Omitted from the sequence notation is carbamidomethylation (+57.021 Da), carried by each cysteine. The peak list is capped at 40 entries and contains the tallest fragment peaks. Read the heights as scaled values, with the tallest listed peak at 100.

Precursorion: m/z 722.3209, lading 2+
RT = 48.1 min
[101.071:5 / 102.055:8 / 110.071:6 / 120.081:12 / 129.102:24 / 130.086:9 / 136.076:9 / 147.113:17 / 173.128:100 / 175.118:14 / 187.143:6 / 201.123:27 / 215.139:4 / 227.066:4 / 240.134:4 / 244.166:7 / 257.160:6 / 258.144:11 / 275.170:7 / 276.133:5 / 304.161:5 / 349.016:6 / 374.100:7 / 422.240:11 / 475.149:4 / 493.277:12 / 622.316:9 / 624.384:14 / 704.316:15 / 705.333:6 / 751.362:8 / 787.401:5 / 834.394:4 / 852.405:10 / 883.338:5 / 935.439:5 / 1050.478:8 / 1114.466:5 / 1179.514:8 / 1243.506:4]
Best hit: SIEDM(+15.99)TEEAFQK (0.99)
Formula: C60H94N14O25S; Theoretical neutral mass: 1442.6235 Da; Precursor error: +2.6 ppm; Explained intensity: 71%; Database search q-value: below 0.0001; Organism: Homo sapiens; Neutral mass: 1442.627 Da
Assignments: 147.113 = y1, 275.170 = y2, 422.240 = y3, 493.277 = y4, 622.316 = y5, 751.362 = y6, 852.405 = y7, 1114.466 = y9, 1243.506 = y10, 201.123 = b2, 129.102 = y1-H2O, 130.086 = y1-NH3, 257.160 = y2-H2O, 258.144 = y2-NH3, 834.394 = y7-H2O, 935.439 = y8-CH4SO, 1179.514 = y10-CH4SO, 173.128 = a2, 276.133 = int(FQ), 101.071 = Q immonium, 102.055 = E immonium, 120.081 = F immonium

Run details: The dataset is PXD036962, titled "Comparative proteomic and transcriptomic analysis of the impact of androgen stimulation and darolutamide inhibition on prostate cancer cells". Derived from Homo sapiens. Conditions of this sample: strain: VCaP; material: prostate cancer cell line. Proteolysis: trypsin. Acquisition details: instrument Q Exactive Plus, fragmentation HCD.